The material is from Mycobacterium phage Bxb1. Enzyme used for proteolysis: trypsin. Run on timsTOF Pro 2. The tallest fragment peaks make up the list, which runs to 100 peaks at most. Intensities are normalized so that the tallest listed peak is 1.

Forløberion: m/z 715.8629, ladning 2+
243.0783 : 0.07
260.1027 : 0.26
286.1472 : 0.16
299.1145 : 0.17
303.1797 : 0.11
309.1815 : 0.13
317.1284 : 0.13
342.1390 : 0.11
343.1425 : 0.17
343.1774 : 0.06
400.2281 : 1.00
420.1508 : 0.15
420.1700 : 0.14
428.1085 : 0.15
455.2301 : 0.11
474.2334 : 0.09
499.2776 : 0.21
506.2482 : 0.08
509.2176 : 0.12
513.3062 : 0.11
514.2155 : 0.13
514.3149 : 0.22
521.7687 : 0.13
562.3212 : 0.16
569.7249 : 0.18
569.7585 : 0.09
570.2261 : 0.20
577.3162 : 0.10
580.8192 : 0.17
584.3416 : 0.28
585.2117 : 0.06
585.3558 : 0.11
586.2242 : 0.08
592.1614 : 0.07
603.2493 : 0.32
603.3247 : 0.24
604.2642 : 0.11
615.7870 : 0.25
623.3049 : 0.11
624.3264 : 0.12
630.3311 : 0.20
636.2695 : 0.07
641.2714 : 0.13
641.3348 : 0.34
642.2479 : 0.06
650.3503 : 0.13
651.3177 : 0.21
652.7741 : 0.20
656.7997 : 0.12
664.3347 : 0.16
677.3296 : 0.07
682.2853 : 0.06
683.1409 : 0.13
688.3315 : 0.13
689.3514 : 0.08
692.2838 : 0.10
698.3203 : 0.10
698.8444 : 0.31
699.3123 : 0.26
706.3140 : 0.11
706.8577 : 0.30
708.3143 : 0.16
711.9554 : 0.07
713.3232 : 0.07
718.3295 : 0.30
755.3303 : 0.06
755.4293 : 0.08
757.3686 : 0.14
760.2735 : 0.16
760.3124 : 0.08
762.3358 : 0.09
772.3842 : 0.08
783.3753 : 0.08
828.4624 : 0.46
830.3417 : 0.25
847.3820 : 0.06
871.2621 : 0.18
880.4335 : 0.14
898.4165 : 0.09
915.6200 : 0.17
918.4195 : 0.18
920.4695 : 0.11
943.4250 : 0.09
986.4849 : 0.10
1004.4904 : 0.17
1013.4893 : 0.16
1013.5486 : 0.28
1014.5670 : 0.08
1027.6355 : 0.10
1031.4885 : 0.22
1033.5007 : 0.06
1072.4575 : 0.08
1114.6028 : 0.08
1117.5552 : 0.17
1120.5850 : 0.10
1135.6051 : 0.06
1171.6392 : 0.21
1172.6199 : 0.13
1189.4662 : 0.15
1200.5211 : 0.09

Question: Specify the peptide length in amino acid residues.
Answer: Residue count: 13.

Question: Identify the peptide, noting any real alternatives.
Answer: MQGTANLMAIPQR (almost certain, 99%)

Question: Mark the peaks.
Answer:
- 243.0783: b2-NH3
- 260.1027: b2
- 286.1472: y2-NH3
- 299.1145: b3-H2O
- 303.1797: y2
- 317.1284: b3
- 400.2281: y3
- 513.3062: y4
- 577.3162: y11-H2O++
- 584.3416: y5
- 586.2242: b6-NH3
- 603.2493: b6
- 641.3348: y12-H2O++
- 650.3503: y12++
- 698.3203: b7-H2O
- 699.3123: b7-NH3
- 706.8577: precursor-H2O++
- 828.4624: y7
- 830.3417: b8-NH3
- 847.3820: b8
- 918.4195: b9
- 1013.4893: b10-H2O
- 1013.5486: y9
- 1031.4885: b10
- 1114.6028: y10
- 1171.6392: y11